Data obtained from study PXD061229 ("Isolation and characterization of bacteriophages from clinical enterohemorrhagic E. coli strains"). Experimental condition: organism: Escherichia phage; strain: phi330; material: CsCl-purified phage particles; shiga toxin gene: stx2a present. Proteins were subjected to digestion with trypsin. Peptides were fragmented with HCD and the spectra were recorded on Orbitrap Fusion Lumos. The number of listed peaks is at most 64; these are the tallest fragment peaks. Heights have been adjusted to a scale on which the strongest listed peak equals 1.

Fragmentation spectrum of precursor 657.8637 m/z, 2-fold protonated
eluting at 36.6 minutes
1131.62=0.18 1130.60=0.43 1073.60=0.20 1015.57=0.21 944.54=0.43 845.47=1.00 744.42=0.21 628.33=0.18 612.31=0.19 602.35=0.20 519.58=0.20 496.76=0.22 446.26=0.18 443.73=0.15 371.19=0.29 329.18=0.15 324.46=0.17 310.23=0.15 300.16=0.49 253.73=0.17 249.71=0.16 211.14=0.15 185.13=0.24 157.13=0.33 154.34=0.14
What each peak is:
446.26	y4
602.35	y6 +GV
744.42	y8 +AA
845.47	y9 +T
944.54	y10 +V
1015.57	y11 +A
1130.60	y12 +D
185.13	b2 +IA
300.16	b3 +D
371.19	b4 +A
157.13	a2
Proposed peptides:
1. IADAVTAAGVEVAK (99%)
Mods: none
Elemental formula: C57H99N15O20
Calculated mass: 1313.7191 Da
Residues whose order the peaks leave open: I1-A2, G9-V10, E11-K14